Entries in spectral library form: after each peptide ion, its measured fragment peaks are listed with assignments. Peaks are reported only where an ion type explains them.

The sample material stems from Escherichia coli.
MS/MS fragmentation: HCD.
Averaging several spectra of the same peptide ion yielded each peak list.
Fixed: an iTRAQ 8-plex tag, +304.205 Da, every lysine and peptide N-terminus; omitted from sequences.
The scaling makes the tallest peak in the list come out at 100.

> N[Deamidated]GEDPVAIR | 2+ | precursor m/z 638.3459
#1 157.134 : 4 <int(AI-CO)>
#2 158.093 : 5 <y1-NH3>
#3 169.134 : 6 <int(PV-CO)>
#4 175.120 : 33 <y1>
#5 185.129 : 3 <int(AI)>
#6 197.129 : 5 <int(PV)>
#7 268.167 : 10 <int(PVA)>
#8 271.177 : 5 <y2-NH3>
#9 288.204 : 3 <y2>
#10 305.210 : 13 <whole tag>
#11 342.215 : 6 <y3-NH3>
#12 359.241 : 3 <y3>
#13 420.238 : 31 <b1>
#14 538.340 : 7 <y5-NH3>
#15 555.364 : 100 <y5>
#16 606.303 : 4 <b3>
#17 670.391 : 3 <y6>
#18 721.330 : 30 <b4>
#19 856.456 : 18 <y8>
#20 917.451 : 3 <b6>
#21 988.487 : 3 <b7>
Posterior probability: 99%

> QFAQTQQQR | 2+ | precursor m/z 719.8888
#1 101.072 : 25 <imm. Q>
#2 158.092 : 14 <y1-NH3>
#3 175.120 : 61 <y1>
#4 305.208 : 70 <whole tag>
#5 405.274 : 15 <a1>
#6 433.269 : 100 <b1>
#7 552.344 : 14 <a2>
#8 580.341 : 24 <b2>
#9 651.375 : 16 <b3>
#10 660.341 : 18 <y5>
#11 711.377 : 14 <precursor-NH3++>
#12 711.871 : 20 <precursor-NH3++ M+1>
#13 788.402 : 22 <y6>
#14 859.440 : 41 <y7>
#15 1006.509 : 69 <y8>
Posterior probability: 99%

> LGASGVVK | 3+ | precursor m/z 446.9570
#1 275.696 : 6 <y2++>
#2 305.211 : 42 <whole tag>
#3 390.302 : 7 <a1>
#4 418.296 : 39 <b1>
#5 451.317 : 100 <y1>
#6 475.317 : 39 <b2>
#7 518.361 : 8 <a3>
#8 546.356 : 20 <b3>
#9 550.386 : 43 <y2>
#10 633.388 : 11 <b4>
#11 672.398 : 15 <b5-H2O>
#12 690.409 : 53 <b5>
#13 761.483 : 7 <a6>
#14 789.479 : 12 <b6>
Posterior probability: 99%

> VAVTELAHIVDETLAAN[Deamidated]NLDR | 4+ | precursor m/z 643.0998
#1 102.056 : 26 <imm. E>
#2 110.072 : 100 <imm. H>
#3 158.093 : 6 <y1-NH3>
#4 175.120 : 59 <y1>
#5 187.073 : 7 <int(AN[Deamidated])>
#6 187.145 : 5 <int(TL-CO)>
#7 201.125 : 6 <int(VT)>
#8 215.139 : 6 <int(TL)>
#9 229.119 : 6 <int(LD)>
#10 230.078 : 7 <int(N[Deamidated]N)>
#11 245.078 : 5 <int(DE)>
#12 290.147 : 8 <y2>
#13 305.211 : 12 <whole tag>
#14 403.230 : 5 <y3>
#15 404.280 : 26 <b1>
#16 475.315 : 21 <b2>
#17 517.274 : 37 <y4>
#18 563.334 : 64 <b8++>
#19 574.385 : 9 <b3>
#20 615.278 : 6 <y5-NH3>
#21 619.876 : 36 <b9++>
#22 632.302 : 42 <y5>
#23 669.410 : 20 <b10++>
#24 703.338 : 54 <y6>
#25 726.924 : 32 <b11++>
#26 774.379 : 51 <y7>
#27 791.443 : 21 <b12++>
#28 804.471 : 14 <b5>
#29 832.962 : 31 <b13-H2O++>
#30 833.464 : 34 <b13-H2O++ M+1>
#31 887.457 : 5 <y8>
#32 917.557 : 11 <b6>
#33 988.606 : 34 <b7>
Posterior probability: 90%
Alternatives: VAVTELAHIVDETLAANN[Deamidated]LDR: 5%